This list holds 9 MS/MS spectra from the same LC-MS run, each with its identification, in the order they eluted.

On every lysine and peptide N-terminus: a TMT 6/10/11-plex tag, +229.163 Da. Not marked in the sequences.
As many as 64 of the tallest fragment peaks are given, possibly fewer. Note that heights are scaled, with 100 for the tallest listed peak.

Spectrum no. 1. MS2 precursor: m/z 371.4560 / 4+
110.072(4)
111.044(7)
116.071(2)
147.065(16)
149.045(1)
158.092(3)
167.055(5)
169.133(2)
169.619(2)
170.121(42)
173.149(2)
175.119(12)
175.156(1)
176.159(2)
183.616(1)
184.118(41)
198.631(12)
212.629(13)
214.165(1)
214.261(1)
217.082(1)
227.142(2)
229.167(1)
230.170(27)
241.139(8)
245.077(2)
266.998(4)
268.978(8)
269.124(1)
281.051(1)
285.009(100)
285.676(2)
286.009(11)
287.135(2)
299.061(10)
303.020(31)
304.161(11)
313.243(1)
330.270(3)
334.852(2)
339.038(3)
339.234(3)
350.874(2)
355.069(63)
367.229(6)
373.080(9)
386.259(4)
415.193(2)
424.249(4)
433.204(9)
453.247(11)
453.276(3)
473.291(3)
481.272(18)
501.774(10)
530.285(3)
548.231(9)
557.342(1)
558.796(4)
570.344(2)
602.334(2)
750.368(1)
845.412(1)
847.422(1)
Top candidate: HGGPKDEER
Chance of being right: 99%
Identified fragments:
mz,ion
110.072,imm H
158.092,y1-NH3
175.119,y1
184.118,b1++
212.629,b2++
230.170,whole tag
241.139,b3++
287.135,y2-NH3
304.161,y2
334.852,y6+++
339.234,a1
350.874,b6+++
367.229,b1
415.193,y3-H2O
424.249,b2
433.204,y3
453.247,y5++
453.276,a3
481.272,b3
501.774,y6++
530.285,y7++
548.231,y4
558.796,y8++
570.344,int. PKD
602.334,int. KDE

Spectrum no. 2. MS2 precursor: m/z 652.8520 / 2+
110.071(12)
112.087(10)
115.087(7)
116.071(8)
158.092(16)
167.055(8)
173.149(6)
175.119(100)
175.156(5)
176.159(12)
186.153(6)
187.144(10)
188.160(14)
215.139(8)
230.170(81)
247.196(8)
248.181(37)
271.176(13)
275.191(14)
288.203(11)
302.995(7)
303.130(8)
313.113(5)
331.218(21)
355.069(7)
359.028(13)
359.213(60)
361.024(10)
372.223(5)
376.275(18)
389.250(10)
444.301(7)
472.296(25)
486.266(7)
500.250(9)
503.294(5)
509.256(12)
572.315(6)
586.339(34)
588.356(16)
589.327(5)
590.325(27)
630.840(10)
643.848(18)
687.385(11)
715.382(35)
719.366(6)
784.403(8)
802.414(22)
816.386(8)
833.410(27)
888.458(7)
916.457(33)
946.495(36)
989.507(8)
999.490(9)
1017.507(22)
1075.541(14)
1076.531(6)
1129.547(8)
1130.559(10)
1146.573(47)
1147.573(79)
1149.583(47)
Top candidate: ELNESNTIR
Chance of being right: 99%
Identified fragments:
mz,ion
112.087,imm R-NH3
158.092,y1-NH3
175.119,y1
187.144,int. TI-CO
215.139,int. TI
230.170,whole tag
271.176,y2-NH3
288.203,y2
303.130,int. SNT
331.218,a1
359.213,b1
372.223,y3-NH3
389.250,y3
444.301,a2
472.296,b2
486.266,y4-NH3
503.294,y4
572.315,y5-H2O
586.339,b3
590.325,y5
643.848,precursor-H2O++
687.385,a4
715.382,b4
719.366,y6
784.403,b5-H2O
802.414,b5
816.386,y7-NH3
833.410,y7
888.458,a6
916.457,b6
946.495,y8
989.507,a7
999.490,b7-H2O
1017.507,b7

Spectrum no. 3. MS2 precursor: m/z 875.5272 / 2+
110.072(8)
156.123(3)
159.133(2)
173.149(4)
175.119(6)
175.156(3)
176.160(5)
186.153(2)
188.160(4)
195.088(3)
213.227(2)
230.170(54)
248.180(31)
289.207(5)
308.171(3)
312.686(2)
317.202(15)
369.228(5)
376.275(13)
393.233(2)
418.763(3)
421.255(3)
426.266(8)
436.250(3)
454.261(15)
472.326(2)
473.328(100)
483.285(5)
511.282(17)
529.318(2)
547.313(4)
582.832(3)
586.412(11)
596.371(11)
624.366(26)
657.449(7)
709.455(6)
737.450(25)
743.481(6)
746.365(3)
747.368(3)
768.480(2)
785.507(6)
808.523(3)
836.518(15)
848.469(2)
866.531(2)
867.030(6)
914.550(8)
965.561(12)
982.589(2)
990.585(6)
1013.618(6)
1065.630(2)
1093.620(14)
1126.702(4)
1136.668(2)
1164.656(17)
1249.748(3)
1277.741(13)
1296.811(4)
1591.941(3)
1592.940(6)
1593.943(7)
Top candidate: SHGLLVEQALPK
Chance of being right: 99%
Identified fragments:
mz,ion
110.072,imm H
195.088,int. HG
230.170,whole tag
289.207,a1
308.171,int. HGL
317.202,b1
376.275,y1
418.763,b6++
421.255,int. HGLL
426.266,a2
436.250,b2-H2O
454.261,b2
473.328,y2
483.285,b7++
511.282,b3
547.313,b8++
582.832,b9++
586.412,y3
596.371,a4
624.366,b4
657.449,y4
709.455,a5
737.450,b5
768.480,y5-NH3
785.507,y5
808.523,a6
836.518,b6
866.531,precursor-H2O++
914.550,y6
965.561,b7
1013.618,y7
1065.630,a8
1093.620,b8
1126.702,y8
1136.668,a9
1164.656,b9
1249.748,a10
1277.741,b10
1296.811,y10

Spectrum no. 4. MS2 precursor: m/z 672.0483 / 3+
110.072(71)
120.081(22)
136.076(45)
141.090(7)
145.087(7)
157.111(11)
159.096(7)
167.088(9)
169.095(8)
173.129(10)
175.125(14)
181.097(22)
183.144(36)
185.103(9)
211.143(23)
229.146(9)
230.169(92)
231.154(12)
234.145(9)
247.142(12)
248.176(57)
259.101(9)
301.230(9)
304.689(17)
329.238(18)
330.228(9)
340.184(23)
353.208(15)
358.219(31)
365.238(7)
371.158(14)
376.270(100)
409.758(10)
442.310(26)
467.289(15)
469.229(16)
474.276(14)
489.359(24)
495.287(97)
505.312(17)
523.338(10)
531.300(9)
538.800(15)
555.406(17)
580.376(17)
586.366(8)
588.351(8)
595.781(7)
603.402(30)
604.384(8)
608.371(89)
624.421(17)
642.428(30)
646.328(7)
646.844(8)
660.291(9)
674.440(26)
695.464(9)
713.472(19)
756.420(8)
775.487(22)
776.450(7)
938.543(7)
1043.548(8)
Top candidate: QHIPLEEYTANLK
Chance of being right: 99%
Identified fragments:
mz,ion
110.072,imm H
136.076,imm Y
211.143,int. IP
230.169,whole tag
304.689,b3++
340.184,int. PLE
409.758,b5++
467.289,a2
469.229,int. PLEE
474.276,b6++
489.359,y2
495.287,b2
538.800,b7++
580.376,a3
603.402,y3
608.371,b3
646.844,y9-NH3++
674.440,y4
775.487,y5
938.543,y6

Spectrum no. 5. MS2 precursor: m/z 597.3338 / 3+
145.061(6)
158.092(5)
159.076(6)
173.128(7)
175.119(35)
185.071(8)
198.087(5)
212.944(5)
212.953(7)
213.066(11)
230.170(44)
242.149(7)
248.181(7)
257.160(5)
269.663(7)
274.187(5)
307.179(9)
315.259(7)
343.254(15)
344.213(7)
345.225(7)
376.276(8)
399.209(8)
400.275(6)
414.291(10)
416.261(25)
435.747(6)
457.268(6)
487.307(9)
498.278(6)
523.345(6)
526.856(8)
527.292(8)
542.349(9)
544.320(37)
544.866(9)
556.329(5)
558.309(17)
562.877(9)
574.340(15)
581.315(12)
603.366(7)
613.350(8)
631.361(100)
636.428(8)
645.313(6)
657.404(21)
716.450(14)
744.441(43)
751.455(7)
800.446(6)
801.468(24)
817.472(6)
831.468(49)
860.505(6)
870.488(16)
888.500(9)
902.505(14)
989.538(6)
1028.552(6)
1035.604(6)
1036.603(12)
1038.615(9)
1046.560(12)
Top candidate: LGSSGLGSASSIQAAVR
Chance of being right: 99%
Identified fragments:
mz,ion
145.061,int. GS
158.092,y1-NH3
159.076,int. SA
175.119,y1
230.170,whole tag
242.149,int. IQ
257.160,y2-NH3
274.187,y2
315.259,a1
343.254,b1
345.225,y3
400.275,b2
416.261,y4
487.307,b3
527.292,y5-NH3
544.320,y5
556.329,b4-H2O
574.340,b4
603.366,a5
613.350,b5-H2O
631.361,b5
657.404,y6
716.450,a6
744.441,b6
801.468,b7
831.468,y8
860.505,a8
870.488,b8-H2O
888.500,b8
902.505,y9
989.538,y10
1028.552,b10-H2O
1046.560,b10

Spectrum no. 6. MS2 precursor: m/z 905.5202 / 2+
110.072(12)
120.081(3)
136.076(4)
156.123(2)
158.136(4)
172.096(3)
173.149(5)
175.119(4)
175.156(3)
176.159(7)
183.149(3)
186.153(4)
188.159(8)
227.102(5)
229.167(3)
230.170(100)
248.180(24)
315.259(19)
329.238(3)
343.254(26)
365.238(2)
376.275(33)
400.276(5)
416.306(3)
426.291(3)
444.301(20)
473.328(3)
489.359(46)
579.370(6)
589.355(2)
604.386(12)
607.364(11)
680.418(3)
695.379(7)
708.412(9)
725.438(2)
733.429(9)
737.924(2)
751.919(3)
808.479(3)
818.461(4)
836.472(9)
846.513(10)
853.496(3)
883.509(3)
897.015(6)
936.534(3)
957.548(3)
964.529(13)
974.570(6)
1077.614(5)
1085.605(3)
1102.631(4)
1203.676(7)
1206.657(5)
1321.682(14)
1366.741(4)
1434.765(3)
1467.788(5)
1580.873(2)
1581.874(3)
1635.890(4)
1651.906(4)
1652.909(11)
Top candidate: LTYTQQLEDLK
Chance of being right: 99%
Identified fragments:
mz,ion
136.076,imm Y
230.170,whole tag
315.259,a1
343.254,b1
376.275,y1
416.306,a2
426.291,b2-H2O
444.301,b2
489.359,y2
579.370,a3
589.355,b3-H2O
604.386,y3
607.364,b3
680.418,a4
708.412,b4
733.429,y4
808.479,a5
818.461,b5-H2O
836.472,b5
846.513,y5
897.015,precursor-NH3++
936.534,a6
957.548,y6-NH3
964.529,b6
974.570,y6
1077.614,b7
1085.605,y7-NH3
1102.631,y7
1203.676,y8
1206.657,b8
1321.682,b9
1366.741,y9
1434.765,b10
1467.788,y10

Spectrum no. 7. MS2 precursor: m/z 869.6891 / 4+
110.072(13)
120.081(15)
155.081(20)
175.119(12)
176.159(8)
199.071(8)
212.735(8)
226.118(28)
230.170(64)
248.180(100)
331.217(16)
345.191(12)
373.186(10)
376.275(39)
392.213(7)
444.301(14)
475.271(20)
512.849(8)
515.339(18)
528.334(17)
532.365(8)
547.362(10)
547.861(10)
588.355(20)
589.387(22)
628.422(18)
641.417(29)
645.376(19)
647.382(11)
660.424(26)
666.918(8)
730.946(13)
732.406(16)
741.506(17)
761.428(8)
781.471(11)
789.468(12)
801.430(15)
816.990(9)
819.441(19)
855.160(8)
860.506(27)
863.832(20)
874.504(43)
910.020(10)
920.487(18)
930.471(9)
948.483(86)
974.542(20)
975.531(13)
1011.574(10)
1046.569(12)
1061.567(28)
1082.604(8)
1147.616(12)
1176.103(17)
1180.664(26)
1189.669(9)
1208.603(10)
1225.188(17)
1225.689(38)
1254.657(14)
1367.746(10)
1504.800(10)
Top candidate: SGTIGSSELPGAFQAAGFHLNEHLYNM(ox)IIR
Chance of being right: 90%
Identified fragments:
mz,ion
110.072,imm H
120.081,imm F
175.119,y1
226.118,int. PGA
230.170,whole tag
373.186,int. PGAF
475.271,b3
588.355,b4
645.376,b5
732.406,b6
761.428,y6-CH4SO
801.430,b7-H2O
819.441,b7
920.487,a8
930.471,b8-H2O
948.483,b8
1011.574,y8-CH4SO
1061.567,b9
1254.657,y10-CH4SO
1367.746,y11-CH4SO
1504.800,y12-CH4SO

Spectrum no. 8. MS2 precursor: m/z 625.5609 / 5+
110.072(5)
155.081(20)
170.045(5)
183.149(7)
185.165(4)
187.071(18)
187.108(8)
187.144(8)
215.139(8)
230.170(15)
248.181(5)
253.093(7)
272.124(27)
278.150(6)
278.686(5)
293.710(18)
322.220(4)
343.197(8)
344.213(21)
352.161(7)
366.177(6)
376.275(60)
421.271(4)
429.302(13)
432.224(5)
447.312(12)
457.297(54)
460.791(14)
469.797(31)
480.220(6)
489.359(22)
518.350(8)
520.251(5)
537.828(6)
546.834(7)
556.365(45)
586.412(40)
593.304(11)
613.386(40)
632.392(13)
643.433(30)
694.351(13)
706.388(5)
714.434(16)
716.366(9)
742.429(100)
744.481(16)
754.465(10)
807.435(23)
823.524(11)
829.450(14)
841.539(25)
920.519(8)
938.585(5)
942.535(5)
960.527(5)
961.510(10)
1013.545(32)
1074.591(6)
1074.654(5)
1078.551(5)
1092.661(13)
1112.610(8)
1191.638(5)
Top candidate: NIVGEVGDVITIQVHDIPGPPTGPIK
Chance of being right: 99%
Identified fragments:
mz,ion
110.072,imm H
155.081,int. PG
187.071,int. GE
187.144,int. IT-CO
215.139,int. IT
230.170,whole tag
253.093,int. HD
272.124,int. VGD
293.710,y3++
322.220,y4++
343.197,int. TIQ
344.213,b1
352.161,int. VHD
366.177,int. HDI
376.275,y1
421.271,y6++
429.302,a2
457.297,b2
460.791,y7-H2O++
469.797,y7++
480.220,int. QVHD
489.359,y2
537.828,y9-H2O++
546.834,y9++
556.365,b3
586.412,y3
613.386,b4
643.433,y4
714.434,a5
742.429,b5
744.481,y5
823.524,y6-H2O
841.539,y6
938.585,y7
1013.545,b8
1074.654,y9-H2O
1092.661,y9
1112.610,b9

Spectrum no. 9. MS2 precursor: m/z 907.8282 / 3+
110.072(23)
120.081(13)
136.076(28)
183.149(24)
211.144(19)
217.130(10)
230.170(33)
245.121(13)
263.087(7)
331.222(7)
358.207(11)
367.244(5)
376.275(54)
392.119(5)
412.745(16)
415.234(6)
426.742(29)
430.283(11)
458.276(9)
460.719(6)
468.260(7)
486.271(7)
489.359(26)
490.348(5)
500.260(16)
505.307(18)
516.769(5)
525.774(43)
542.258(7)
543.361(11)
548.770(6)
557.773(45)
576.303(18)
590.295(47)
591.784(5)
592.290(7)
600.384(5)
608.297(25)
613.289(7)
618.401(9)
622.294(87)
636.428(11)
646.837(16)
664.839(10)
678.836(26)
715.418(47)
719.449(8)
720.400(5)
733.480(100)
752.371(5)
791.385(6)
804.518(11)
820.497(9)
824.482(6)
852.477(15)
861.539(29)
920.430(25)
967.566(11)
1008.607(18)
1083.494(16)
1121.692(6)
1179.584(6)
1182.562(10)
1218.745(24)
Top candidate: TVIGDHM(ox)DELFPLFGAPFLK
Chance of being right: 99%
Identified fragments:
mz,ion
110.072,imm H
120.081,imm F
183.149,int. PL-CO
211.144,int. PL
230.170,whole tag
331.222,b1
367.244,y4++
376.275,y1
415.234,int. PLFG
426.742,b6++
430.283,b2
486.271,int. PLFGA
489.359,y2
500.260,b7++
548.770,b8-H2O++
557.773,b8++
613.289,b9-H2O++
622.294,b9++
636.428,y3
678.836,b10++
715.418,b5
733.480,y4
752.371,b11++
804.518,y5
824.482,a6
852.477,b6
861.539,y6
1008.607,y7
1121.692,y8
1179.584,b9-CH4SO
1218.745,y9

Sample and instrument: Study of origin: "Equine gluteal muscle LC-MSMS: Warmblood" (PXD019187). The sample was prepared from Equus caballus. Proteins were cut into peptides with trypsin. Spectrometer: Q Exactive HF.